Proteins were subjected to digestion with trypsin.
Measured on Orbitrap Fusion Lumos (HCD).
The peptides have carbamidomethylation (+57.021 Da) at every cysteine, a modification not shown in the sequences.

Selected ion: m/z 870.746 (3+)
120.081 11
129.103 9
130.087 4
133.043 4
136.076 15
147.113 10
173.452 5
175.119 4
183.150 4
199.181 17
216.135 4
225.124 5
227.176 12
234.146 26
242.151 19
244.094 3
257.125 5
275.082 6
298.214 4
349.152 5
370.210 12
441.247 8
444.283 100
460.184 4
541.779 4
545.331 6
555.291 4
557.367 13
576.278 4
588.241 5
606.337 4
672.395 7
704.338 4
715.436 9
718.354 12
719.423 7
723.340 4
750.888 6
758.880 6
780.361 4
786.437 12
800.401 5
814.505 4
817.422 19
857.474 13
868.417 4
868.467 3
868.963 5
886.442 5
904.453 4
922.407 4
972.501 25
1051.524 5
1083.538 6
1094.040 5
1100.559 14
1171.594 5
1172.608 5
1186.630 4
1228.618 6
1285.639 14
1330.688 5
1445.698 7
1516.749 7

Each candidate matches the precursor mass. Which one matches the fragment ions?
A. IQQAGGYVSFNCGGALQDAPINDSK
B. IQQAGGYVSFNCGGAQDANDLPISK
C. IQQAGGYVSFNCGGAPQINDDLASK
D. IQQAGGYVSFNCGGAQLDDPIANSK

Answer: B
Count of matched b and y ions: 16 for A, 22 for B, 16 for C and 17 for D.

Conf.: firm
Peak annotations: {"y(4)": 444.283, "y(2)": 234.146, "y(9)": 972.501, "b(2)": 242.151, "b(8)": 817.422, "imm(Y)": 136.076, "y(13)": 1285.639, "y(10)": 1100.559, "y(8)": 857.474, "y(5)": 557.367, "b(7)": 718.354, "y(7)": 786.437, "b(3)": 370.210, "imm(F)": 120.081, "y(1)": 147.113, "y(1)-18": 129.103, "b(4)": 441.247, "y(6)": 672.395, "internal-NC": 275.082, "y(10)-17": 1083.538, "y(12)": 1228.618, "b(8)-17": 800.401, "b(9)-18": 886.442, "b(10)": 1051.524, "b(2)-17": 225.124, "y(11) iso1": 1172.608, "y(11)": 1171.594, "internal-QQ": 257.125, "internal-SFN": 349.152, "y(14)^2": 723.340, "b(9)": 904.453, "y(10)-18^2": 541.779, "b(6)": 555.291, "y(1)-17": 130.087, "y(2)-18": 216.135, "y(15)^2": 780.361, "imm(C(cam))": 133.043, "internal-QD": 244.094}